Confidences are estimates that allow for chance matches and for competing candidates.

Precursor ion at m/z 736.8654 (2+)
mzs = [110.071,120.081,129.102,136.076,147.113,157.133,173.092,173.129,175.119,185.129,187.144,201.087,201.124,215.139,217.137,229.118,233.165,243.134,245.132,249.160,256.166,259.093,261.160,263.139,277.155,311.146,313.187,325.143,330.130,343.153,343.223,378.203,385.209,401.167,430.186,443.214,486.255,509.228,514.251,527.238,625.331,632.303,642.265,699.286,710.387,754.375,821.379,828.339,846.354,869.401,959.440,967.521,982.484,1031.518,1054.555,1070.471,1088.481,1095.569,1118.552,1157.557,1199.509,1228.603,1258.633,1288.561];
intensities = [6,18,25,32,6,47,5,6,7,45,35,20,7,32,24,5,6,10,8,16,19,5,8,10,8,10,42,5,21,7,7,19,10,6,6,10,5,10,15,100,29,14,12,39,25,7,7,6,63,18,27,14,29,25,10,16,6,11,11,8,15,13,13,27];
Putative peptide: MIAGNFEPGFYVK - 0.90
PTMs: none
Chemical formula: C70H101N15O18S
Error: -0.5 ppm
Backbone bonds with an ion: 4 of 12
Order not fixed by the main ion series: M1-I2, G4-E7, P8-V12
Fragment annotation: 120.081 -> imm. F | 129.102 -> y1-H2O | 136.076 -> imm. Y | 147.113 -> y1 | 217.137 -> a2 | 245.132 -> b2 | 710.387 -> y6 | 1157.557 -> y10 | 1228.603 -> y11

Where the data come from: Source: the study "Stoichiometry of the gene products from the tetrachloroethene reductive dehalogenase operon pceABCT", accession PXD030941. Peptides were produced with trypsin as the protease. Instrument of acquisition: Orbitrap Exploris 480.